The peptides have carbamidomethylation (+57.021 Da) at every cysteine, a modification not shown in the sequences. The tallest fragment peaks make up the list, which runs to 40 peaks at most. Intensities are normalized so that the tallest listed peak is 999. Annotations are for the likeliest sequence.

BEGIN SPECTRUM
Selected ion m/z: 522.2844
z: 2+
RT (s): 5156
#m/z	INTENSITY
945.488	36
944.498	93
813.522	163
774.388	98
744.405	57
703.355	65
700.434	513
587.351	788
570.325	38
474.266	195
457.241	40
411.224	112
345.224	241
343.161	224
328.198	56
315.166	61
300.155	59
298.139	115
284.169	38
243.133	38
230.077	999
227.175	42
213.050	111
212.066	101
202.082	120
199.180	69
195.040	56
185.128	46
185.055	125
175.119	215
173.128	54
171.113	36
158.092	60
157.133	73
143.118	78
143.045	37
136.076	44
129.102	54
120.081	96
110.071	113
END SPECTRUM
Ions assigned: a2 (129.102), y1-NH3 (158.092), y1 (175.119), y5 (703.355), y6 (774.388), y8 (944.498)
Possible peptides:
1) VGLADNWLR, 90%
Mods: none
Precursor error: -1.7 ppm
Cleavages seen: 4 of 8
Source protein: Carbonic anhydrase 2 (can, Q1LS85)
Species: Cupriavidus metallidurans
Measured neutral mass: 1042.554 Da
Residues whose order the peaks leave open: G2-L3, D5-L8
Probably co-isolated: DNLILEGIR, charge 2, m/z 521.80; its peaks: b2 (230.077), b3 (343.161), y3 (345.224), y4 (474.266), y5 (587.351), y6 (700.434), y7 (813.522)

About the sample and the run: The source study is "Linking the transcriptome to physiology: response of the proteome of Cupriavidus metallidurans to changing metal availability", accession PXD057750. Source organism: Cupriavidus metallidurans CH34. Conditions of this sample: medium: Tris-buffered mineral salt medium with sodium gluconate. Protein digestion was performed with trypsin. Instrument: Orbitrap Exploris 480; fragmentation: HCD.